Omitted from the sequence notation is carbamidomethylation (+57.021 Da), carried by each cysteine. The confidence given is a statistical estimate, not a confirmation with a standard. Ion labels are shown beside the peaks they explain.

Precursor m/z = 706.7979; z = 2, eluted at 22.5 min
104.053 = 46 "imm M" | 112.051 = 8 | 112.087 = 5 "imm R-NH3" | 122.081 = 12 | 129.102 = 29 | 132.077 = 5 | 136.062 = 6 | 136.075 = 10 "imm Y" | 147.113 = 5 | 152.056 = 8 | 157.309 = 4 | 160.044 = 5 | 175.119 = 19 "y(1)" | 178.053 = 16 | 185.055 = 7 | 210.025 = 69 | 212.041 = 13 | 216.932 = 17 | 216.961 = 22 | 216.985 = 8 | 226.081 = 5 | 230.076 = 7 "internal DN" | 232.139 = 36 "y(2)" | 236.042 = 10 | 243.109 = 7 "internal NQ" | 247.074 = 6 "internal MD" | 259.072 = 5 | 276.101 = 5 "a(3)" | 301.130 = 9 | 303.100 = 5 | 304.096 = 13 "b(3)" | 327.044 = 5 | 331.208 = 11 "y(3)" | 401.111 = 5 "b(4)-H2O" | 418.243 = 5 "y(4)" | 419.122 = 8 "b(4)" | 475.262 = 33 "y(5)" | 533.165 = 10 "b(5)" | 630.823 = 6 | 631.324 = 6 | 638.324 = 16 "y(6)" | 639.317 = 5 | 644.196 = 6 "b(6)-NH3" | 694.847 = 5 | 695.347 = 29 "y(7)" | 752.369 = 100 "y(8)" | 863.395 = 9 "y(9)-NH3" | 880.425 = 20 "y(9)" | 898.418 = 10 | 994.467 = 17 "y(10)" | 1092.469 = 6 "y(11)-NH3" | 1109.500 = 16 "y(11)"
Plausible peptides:
  DGMDNQGGYGSVGR (0.99)
PTMs: none | Elemental formula: C55H85N19O23S | Calculated monoisotopic mass: 1411.5786 Da | Protein: Heterogeneous nuclear ribonucleoprotein H3 (HNRNPH3, P31942) | Neutral mass: 1411.581 Da | Order taken from the database: D1-M3

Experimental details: The specimen is from Homo sapiens. Gradient fraction 9 was acetone/TCA precipitated and digested with LysC/trypsin, then run on nanoLC-Q Exactive HF (90 min C18, DDA, 3 injections). FLAG IP eluates were in-gel digested and run on a Q Exactive. Protease used: trypsin.